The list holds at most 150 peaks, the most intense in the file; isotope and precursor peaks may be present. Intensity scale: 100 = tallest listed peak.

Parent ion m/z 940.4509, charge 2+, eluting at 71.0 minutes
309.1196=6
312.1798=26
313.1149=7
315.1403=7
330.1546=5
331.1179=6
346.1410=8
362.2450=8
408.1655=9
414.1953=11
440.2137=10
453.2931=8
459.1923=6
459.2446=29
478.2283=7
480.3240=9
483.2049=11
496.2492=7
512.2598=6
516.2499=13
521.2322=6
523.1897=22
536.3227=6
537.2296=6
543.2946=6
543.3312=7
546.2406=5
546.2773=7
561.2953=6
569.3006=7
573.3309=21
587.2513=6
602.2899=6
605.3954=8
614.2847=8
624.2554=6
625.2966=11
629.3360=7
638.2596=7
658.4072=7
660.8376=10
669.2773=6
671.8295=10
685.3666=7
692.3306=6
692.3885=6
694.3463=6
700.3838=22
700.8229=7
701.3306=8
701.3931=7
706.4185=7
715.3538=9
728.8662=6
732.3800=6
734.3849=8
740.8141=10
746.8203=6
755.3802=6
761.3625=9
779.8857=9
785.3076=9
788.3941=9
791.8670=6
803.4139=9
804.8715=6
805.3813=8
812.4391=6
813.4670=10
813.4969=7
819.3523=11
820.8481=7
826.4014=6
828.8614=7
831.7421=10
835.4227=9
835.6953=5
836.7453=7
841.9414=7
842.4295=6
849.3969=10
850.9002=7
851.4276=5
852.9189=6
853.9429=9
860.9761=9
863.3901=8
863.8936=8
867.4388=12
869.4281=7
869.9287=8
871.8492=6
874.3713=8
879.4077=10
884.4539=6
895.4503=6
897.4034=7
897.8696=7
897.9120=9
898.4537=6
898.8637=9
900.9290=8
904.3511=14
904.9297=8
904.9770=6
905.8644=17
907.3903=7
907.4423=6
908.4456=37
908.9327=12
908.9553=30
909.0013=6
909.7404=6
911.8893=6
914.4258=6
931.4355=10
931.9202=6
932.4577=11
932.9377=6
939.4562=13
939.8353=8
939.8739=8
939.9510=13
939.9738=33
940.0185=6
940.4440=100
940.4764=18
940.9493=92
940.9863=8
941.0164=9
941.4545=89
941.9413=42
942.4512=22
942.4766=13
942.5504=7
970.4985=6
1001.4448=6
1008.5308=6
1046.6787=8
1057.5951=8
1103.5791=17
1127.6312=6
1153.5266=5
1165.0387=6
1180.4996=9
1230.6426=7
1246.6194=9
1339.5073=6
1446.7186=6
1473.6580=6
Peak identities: 312.1798 -> y2, 408.1655 -> b3, 459.1923 -> b4-CH4SO, 459.2446 -> y3, 523.1897 -> b4, 587.2513 -> b5-CH4SO, 700.3838 -> y5, 701.3931 -> y5 isotope, 813.4670 -> y6, 874.3713 -> b7-CH4SO, 908.4456 -> precursor-CH4SO(2+), 908.9553 -> precursor-CH4SO(2+) isotope, 931.4355 -> precursor-H2O(2+), 931.9202 -> precursor-NH3(2+), 940.4440 -> precursor(2+), 940.9493 -> precursor(2+) isotope, 941.4545 -> precursor(2+) 2nd isotope, 1180.4996 -> b9
Interpretation: M(+15.99)M(+15.99)LDQC(+71.04)LELQLFHR (probable, 90%)
Mods: oxidation on M1, oxidation on M2 and propionamide on C6
Elemental formula: C80H130N22O24S3
Calculated monoisotopic mass: 1878.8790 Da
Mass error: +4.4 ppm
Share of listed intensity explained: 32%
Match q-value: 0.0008
Source protein: Spectrin alpha chain, non-erythrocytic 1 (SPTAN1, Q13813)
Location: 1439-1452
Taxon: Homo sapiens

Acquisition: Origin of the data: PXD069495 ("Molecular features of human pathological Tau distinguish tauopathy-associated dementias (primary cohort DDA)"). Biological source: Homo sapiens. Sample conditions: material: cerebral cortex; clinical group: chronic traumatic encephalopathy; extract: sarkosyl-insoluble fraction. The enzyme used for digestion was trypsin. Acquired on timsTOF Pro.